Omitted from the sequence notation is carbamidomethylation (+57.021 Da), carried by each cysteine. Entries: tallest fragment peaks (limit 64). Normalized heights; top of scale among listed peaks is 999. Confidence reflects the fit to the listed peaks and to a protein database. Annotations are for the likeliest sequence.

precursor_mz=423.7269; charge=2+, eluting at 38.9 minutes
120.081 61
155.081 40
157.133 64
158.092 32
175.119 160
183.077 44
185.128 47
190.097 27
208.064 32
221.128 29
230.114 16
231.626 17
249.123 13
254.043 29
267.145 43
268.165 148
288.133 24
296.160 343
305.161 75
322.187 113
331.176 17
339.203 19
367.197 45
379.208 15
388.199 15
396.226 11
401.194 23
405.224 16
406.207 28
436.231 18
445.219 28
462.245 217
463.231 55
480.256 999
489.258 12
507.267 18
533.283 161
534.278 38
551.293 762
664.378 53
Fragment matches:
y4+: 480.256
y5+: 551.293
b3+: 296.160
y4-H2O+: 462.245
y5-H2O+: 533.283
y1+: 175.119
a3+: 268.165
y2+: 322.187
y2-NH3+: 305.161
AL-CO internal: 157.133
imm. F: 120.081
y4-NH3+: 463.231
y6+: 664.378
AL internal: 185.128
b4+: 367.197
b2+: 183.077
y5-H2O++: 267.145
a2+: 155.081
y1-NH3+: 158.092
TF-CO internal: 221.128
b5-H2O+: 406.207
a4+: 339.203
y4-H2O++: 231.626
y3-H2O+: 405.224
AGT internal: 230.114
TF internal: 249.123
Possible identities:
1) (-17.03)-QALAGTFR | 99%
Modifications: cyclisation to pyroglutamate on the N-terminus | Share of listed intensity explained: 92% | Cleavages seen: 5 of 7 | Source protein: Relaxin-3 receptor 2 (RXFP4, Q8TDU9) | Protein positions: 318-325 | Taxon: Homo sapiens | Residues the ladder does not order: Q1-A2, G5-T6

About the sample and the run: Sample source (organism): Homo sapiens. Proteins were digested with trypsin. The experiment used HCD for fragmentation.